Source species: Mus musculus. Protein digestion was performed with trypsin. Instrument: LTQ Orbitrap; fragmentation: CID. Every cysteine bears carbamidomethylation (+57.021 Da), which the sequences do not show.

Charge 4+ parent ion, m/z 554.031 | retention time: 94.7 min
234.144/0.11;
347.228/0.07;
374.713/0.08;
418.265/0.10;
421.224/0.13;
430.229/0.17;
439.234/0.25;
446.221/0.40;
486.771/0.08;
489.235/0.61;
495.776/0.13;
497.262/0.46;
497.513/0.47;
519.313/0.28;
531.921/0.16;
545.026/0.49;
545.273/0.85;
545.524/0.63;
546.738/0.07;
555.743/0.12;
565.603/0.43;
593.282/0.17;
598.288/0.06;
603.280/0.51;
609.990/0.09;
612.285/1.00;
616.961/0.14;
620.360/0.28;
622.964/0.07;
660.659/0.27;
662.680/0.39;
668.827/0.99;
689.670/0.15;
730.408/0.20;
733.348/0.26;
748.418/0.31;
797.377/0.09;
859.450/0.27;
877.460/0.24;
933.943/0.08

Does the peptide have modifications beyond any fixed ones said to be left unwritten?
No, none to report.

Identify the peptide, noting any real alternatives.
LRDHDDAAESLIEQTTALSK (confidence 99%)

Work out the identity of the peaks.
234.144 (y2) | 347.228 (y3) | 418.265 (y4) | 519.313 (y5) | 620.360 (y6) | 748.418 (y7) | 374.713 (y7++) | 877.460 (y8) | 439.234 (y8++) | 495.776 (y9++) | 555.743 (b10++) | 612.285 (b11++) | 668.827 (b12++) | 446.221 (b12+++) | 733.348 (b13++) | 489.235 (b13+++) | 797.377 (b14++) | 531.921 (b14+++) | 565.603 (b15+++) | 933.943 (b17++) | 622.964 (b17+++) | 660.659 (b18+++) | 689.670 (b19+++) | 730.408 (y7-H2O) | 859.450 (y8-H2O) | 430.229 (y8-H2O++) | 486.771 (y9-H2O++) | 546.738 (b10-H2O++) | 603.280 (b11-H2O++)

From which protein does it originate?
FGFR1 oncogene partner 2 homolog (Fgfr1op2, Q9CRA9), residues 19 to 38.

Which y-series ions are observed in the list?
y2, y3, y4, y5, y6, y7, y8 and y9.